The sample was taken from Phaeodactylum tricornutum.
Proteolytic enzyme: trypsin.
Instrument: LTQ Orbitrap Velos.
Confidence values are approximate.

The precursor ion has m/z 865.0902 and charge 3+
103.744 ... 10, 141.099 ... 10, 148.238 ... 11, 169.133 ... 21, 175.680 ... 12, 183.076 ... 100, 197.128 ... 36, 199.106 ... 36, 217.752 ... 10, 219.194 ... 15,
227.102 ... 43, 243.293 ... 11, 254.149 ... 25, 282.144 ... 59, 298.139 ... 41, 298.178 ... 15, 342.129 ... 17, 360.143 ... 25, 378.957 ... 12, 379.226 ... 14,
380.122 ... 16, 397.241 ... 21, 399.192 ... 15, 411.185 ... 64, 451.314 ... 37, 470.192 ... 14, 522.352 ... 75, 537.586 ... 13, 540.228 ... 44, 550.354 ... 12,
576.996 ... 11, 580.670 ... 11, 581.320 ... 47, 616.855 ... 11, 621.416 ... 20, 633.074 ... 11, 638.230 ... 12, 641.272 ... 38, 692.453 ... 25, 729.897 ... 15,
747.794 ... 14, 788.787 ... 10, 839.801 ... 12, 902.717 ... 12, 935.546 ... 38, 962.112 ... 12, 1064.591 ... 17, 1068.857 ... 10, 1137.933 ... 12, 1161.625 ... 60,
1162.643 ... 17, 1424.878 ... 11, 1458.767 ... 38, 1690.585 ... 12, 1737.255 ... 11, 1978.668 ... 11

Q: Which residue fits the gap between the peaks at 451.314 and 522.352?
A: That is a gap of 71.038, so it matches alanine (A) (residue mass 71.037).

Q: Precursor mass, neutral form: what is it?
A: A neutral mass of 2592.249 Da follows from (m/z − 1.00728) × 3.

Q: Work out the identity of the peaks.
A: 451.31 is y_1; 522.35 is y_2; 621.42 is y_3; 692.45 is y_4; 935.55 is y_7; 1064.59 is y_8; 1161.63 is y_9; 581.32 is y_9^2; 616.86 is y_10^2; 1458.77 is y_12; 729.90 is y_12^2; 380.12 is b_3; 183.08 is b_2-H3PO4; 282.14 is b_3-H3PO4; 411.19 is b_4-H3PO4; 540.23 is b_5-H3PO4; 641.27 is b_6-H3PO4; 169.13 is int. PV-CO; 197.13 is int. PV; 199.11 is int. TP; 227.10 is int. PE; 298.14 is int. PEA; 397.24 is int. TPVV

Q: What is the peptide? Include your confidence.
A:
* [Acetyl]-S[Phospho]AVEETPVVTPEAPEGGEAVAK[iTRAQ8plex] 0.99

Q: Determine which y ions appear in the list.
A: y1, y2, y3, y4, y7, y8, y9, y10 and y12.

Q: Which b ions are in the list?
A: b3.

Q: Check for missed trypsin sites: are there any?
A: Zero.

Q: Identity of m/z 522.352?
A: The ion y_2 gives the peak at m/z 522.352; it corresponds to the last 2 residues (AK), charge 1+.